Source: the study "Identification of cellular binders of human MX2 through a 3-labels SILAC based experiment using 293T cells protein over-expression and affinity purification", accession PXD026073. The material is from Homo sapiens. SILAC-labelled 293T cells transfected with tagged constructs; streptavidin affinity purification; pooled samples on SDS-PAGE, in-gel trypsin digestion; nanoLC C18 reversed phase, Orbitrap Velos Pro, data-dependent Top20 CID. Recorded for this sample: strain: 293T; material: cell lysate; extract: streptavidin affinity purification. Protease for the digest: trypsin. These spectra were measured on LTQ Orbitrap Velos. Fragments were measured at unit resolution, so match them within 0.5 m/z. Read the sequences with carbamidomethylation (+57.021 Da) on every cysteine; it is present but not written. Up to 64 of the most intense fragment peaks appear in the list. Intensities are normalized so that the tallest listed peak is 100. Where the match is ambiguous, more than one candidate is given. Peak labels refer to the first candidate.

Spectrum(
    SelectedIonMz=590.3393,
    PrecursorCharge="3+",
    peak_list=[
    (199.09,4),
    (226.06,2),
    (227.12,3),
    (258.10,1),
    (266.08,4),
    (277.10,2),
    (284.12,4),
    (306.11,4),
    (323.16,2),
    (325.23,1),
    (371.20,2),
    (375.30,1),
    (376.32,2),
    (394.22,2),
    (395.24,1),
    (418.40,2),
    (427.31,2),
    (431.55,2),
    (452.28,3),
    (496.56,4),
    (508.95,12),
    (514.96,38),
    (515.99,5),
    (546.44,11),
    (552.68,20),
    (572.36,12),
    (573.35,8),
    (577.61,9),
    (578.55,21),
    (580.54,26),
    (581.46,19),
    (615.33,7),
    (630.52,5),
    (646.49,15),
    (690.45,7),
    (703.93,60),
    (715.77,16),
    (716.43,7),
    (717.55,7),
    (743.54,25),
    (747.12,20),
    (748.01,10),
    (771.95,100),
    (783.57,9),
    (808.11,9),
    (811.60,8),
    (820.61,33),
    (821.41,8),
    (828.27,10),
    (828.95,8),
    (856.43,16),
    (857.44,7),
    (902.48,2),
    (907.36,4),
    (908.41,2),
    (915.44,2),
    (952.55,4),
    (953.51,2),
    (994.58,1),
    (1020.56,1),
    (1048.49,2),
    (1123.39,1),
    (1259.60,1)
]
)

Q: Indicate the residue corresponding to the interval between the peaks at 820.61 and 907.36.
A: Gap of 86.75 observed, consistent with residue mass 87.03 for serine (S).

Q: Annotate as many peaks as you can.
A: {"199.09": "a2", "227.12": "b2", "266.08": "y2-H2O", "284.12": "y2", "514.96": "y13^3", "546.44": "y9^2", "552.68": "y14^3", "646.49": "y11^2", "703.93": "y12^2", "743.54": "b13^2", "771.95": "y13^2", "808.11": "b14^2", "820.61": "y6", "821.41": "y6+i", "828.27": "y14^2", "907.36": "y7", "908.41": "y7+i", "1020.56": "y8"}

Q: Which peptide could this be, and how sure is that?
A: LLK(+8.01)DAEALSQR(+10.01)LEEK(+8.01)
Match confidence: firm
Competing matches: none found

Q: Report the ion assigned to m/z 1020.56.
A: m/z 1020.56 is identified as y8, representing the last 8 residues (LSQRLEEK), charge 1+.

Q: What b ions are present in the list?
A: b2, b13 and b14.

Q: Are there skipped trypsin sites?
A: None present.